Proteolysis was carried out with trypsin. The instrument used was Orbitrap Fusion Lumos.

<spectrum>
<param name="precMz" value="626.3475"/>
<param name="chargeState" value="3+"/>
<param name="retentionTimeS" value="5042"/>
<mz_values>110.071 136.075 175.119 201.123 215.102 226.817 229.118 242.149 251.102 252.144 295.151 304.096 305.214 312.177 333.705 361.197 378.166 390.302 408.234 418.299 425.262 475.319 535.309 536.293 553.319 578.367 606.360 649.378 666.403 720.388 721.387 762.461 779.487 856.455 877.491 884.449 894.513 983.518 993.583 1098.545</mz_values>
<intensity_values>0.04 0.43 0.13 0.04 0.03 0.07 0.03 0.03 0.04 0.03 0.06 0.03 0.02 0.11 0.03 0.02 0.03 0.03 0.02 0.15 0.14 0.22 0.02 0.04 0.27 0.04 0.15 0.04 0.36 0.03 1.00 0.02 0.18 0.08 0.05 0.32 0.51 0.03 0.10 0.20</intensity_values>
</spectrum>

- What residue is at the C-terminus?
  The residue is arginine (R).

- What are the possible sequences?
  (tmtpro)-LGMDYVDILQIHR 0.99

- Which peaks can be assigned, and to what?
  110.071,immonium H
136.075,immonium Y
175.119,y1
201.123,DI-CO internal
215.102,VD internal
229.118,DI internal
242.149,LQ internal
295.151,y2-NH3
304.096,GMD internal
305.214,tag ion
312.177,y2
333.705,y5++
378.166,DYV internal
390.302,a1
408.234,y3-NH3
418.299,b1
425.262,y3
475.319,b2
535.309,y4-H2O
536.293,y4-NH3
553.319,y4
578.367,a3
606.360,b3
649.378,y5-NH3
666.403,y5
721.387,b4
762.461,y6-NH3
779.487,y6
856.455,a5
877.491,y7-NH3
884.449,b5
894.513,y7
983.518,b6
993.583,y8
1098.545,b7

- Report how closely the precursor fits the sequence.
  Referenced to the computed m/z of 626.3473, the error is +0.3 ppm.

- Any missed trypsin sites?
  Zero missed sites.

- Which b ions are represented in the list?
  b1, b2, b3, b4, b5, b6 and b7.